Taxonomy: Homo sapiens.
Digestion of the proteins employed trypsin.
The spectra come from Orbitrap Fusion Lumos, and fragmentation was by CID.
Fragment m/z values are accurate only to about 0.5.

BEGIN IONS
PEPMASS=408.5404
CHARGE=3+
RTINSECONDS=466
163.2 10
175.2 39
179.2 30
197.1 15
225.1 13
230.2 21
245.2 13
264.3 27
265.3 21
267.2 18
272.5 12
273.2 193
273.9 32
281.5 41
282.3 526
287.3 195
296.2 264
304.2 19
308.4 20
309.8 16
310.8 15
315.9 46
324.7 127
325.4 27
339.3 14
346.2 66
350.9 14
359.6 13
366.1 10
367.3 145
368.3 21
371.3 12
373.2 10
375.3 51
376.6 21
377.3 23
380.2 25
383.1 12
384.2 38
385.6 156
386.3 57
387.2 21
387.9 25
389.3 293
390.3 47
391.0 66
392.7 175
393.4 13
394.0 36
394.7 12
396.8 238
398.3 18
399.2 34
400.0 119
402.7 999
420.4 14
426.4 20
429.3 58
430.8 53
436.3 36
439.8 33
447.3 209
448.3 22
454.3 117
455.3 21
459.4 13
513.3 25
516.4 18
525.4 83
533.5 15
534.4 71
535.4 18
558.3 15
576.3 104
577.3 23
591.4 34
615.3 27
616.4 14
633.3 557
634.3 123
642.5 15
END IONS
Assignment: (tmt)-HSHGETGNR
Chance of being right: 0.99
Modified residues: a TMT 6/10/11-plex tag on the N-terminus; Monoisotopic mass: 1222.6006 Da; Mass error: -1.0 ppm; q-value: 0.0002; Stretches of unproven order: G7-N8
Ion assignments:
| m/z | ion |
|---|---|
| 175.2 | y1 +R |
| 346.2 | y3 +GN |
| 447.3 | y4 +T |
| 576.3 | y5 +E |
| 633.3 | y6 +G |
| 385.6 | y7 2+ +H |
| 367.3 | b1 +(tmt)-H |
| 454.3 | b2 +S |
| 591.4 | b3 +H |
| 296.2 | b3 2+ |
| 324.7 | b4 2+ +G |
| 389.3 | b5 2+ +E |
| 439.8 | b6 2+ +T |
| 525.4 | b8 2+ +GN |
| 436.3 | b2-H2O |
| 402.7 | precursor-H2O 3+ |
| 368.3 | b1 13C |
| 448.3 | y4 13C |
| 455.3 | b2 13C |
| 577.3 | y5 13C |
| 634.3 | y6 13C |